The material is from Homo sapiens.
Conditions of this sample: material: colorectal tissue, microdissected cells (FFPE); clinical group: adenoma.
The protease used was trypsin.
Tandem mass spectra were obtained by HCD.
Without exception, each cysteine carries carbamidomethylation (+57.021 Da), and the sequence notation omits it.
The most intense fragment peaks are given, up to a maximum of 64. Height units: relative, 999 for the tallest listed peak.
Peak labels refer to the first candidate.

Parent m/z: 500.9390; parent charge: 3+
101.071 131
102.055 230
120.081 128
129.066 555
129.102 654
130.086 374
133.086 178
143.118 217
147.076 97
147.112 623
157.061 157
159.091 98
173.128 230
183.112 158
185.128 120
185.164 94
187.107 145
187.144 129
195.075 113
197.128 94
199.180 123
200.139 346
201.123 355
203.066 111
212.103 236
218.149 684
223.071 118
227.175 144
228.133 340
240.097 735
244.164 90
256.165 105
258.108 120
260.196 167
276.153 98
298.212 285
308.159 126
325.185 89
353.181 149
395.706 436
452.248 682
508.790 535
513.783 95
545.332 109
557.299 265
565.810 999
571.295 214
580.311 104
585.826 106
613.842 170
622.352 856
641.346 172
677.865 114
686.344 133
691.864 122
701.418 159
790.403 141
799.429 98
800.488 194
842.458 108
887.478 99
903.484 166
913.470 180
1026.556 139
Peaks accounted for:
y1 +K 147.112
y2 +A 218.149
y7 790.403
y7^2 395.706
y8 +L 903.484
y8^2 452.248
y9^2 +L 508.790
y10^2 +N 565.810
y11^2 +L 622.352
b2 +EQ 258.108
y1-18 129.102
y1-17 130.086
y2-18 200.139
y2-17 201.123
y6-17 686.344
y10-17^2 557.299
y11-17^2 613.842
b2-18 240.097
b3-18 353.181
b5-18 580.311
a1 102.055
internal-LL-28 199.180
internal-LL 227.175
internal-LN 228.133
Imm-Q 101.071
Proposed peptide: EQLNLLSRAEEAK
Match confidence: 99%
Modifications: none; Chemical formula: C63H109N19O23; Monoisotopic mass: 1499.7944 Da; Mass error: +0.5 ppm; Bond coverage: 7 of 12; From protein: Golgin subfamily B member 1 (GOLGB1, Q14789); Order taken from the database: E1-Q2, S7-E11